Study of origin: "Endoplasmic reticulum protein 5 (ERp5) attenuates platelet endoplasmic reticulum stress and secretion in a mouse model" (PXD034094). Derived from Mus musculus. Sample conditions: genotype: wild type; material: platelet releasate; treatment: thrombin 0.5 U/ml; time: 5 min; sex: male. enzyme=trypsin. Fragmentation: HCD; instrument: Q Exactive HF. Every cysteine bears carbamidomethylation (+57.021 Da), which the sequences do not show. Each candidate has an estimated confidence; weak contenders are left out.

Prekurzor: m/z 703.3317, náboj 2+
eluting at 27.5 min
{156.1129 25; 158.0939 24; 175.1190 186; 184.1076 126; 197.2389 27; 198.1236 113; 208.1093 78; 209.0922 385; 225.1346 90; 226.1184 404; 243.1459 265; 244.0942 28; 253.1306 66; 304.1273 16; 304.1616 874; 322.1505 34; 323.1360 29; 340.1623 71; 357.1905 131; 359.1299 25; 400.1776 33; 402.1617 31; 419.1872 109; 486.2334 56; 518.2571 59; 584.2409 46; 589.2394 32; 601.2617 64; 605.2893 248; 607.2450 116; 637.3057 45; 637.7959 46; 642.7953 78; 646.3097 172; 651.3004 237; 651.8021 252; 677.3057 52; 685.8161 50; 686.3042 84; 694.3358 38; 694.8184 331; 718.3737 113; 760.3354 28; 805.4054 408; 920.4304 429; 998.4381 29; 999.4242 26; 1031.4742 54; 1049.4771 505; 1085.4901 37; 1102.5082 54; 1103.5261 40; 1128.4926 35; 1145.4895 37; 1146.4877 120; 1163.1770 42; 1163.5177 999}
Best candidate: NKNEDSLSVDER, confident
Modified residues: none; Calculated mass: 1404.6481 Da; Error: +0.5 ppm; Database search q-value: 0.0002; Protein match: Complement component C6 (C6, E9Q6D8); Species: Mus musculus; Neutral mass: 1404.649 Da
Peaks accounted for:
{156.1129 25 (unknown); 158.0939 24 (y1-NH3); 175.1190 186 (y1); 184.1076 126 (unknown); 197.2389 27 (unknown); 198.1236 113 (unknown); 208.1093 78 (unknown); 209.0922 385 (unknown); 225.1346 90 (b2-H2O); 226.1184 404 (b2-NH3); 243.1459 265 (b2); 244.0942 28 (internal NE); 253.1306 66 (unknown); 304.1273 16 (unknown); 304.1616 874 (y2); 322.1505 34 (unknown); 323.1360 29 (unknown); 340.1623 71 (b3-NH3); 357.1905 131 (b3); 359.1299 25 (unknown); 400.1776 33 (unknown); 402.1617 31 (y3-NH3); 419.1872 109 (y3); 486.2334 56 (b4); 518.2571 59 (y4); 584.2409 46 (unknown); 589.2394 32 (unknown); 601.2617 64 (b5); 605.2893 248 (y5); 607.2450 116 (unknown); 637.3057 45 (y11-H2O^2); 637.7959 46 (y11-NH3^2); 642.7953 78 (unknown); 646.3097 172 (y11^2); 651.3004 237 (unknown); 651.8021 252 (unknown); 677.3057 52 (unknown); 685.8161 50 (unknown); 686.3042 84 (unknown); 694.3358 38 (unknown); 694.8184 331 (precursor-NH3^2); 718.3737 113 (y6); 760.3354 28 (unknown); 805.4054 408 (y7); 920.4304 429 (y8); 998.4381 29 (unknown); 999.4242 26 (unknown); 1031.4742 54 (y9-H2O); 1049.4771 505 (y9); 1085.4901 37 (unknown); 1102.5082 54 (b10); 1103.5261 40 (unknown); 1128.4926 35 (unknown); 1145.4895 37 (unknown); 1146.4877 120 (y10-NH3); 1163.1770 42 (unknown); 1163.5177 999 (y10)}